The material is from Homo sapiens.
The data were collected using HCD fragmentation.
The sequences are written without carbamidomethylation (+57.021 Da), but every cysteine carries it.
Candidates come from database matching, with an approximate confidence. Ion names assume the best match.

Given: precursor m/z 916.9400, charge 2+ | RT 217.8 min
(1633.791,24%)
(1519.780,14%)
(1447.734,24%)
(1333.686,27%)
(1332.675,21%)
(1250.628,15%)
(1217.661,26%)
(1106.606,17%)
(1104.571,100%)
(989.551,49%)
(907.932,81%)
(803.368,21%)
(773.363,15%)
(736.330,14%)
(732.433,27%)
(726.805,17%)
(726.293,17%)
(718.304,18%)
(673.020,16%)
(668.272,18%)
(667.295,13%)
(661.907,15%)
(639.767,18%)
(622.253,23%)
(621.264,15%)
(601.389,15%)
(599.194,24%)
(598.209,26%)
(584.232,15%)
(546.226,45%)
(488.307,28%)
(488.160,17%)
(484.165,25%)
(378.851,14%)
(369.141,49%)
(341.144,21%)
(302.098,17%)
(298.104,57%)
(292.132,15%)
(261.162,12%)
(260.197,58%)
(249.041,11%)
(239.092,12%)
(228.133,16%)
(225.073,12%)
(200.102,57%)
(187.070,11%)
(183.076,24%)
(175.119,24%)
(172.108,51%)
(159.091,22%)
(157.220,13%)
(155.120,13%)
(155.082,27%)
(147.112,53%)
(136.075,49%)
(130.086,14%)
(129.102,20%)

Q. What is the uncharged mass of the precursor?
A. Mass (neutral) 1831.865 Da, computed as (m/z − 1.00728) × 2.

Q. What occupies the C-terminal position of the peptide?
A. Lysine, i.e. K.

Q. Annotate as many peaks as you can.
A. 129.10 -> y1-18, 130.09 -> y1-17, 147.11 -> y1, 159.09 -> W immonium, 172.11 -> a2, 183.08 -> b2-17, 187.07 -> internal AD, 200.10 -> b2, 260.20 -> y2, 298.10 -> b3-17, 302.10 -> internal DAD, 369.14 -> b4-17, 484.17 -> b5-17, 488.31 -> y4, 598.21 -> b6-18, 599.19 -> b6-17, 601.39 -> y5, 732.43 -> y6, 907.93 -> precursor-18(2+), 989.55 -> y8, 1104.57 -> y9, 1217.66 -> y10, 1332.68 -> y11, 1333.69 -> y11+i, 1447.73 -> y12, 1633.79 -> y14

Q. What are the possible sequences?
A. QADADDIDAWMLDILK - 0.99

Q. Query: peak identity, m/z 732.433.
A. It is y6 at m/z 732.433: the last 6 residues (MLDILK), charge 1+.

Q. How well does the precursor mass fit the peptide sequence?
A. The error is -0.4 ppm, given a calculated m/z of 916.9404.

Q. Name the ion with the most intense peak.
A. The m/z 1104.571 peak is y9, meaning the last 9 residues (DAWMLDILK), charge 1+.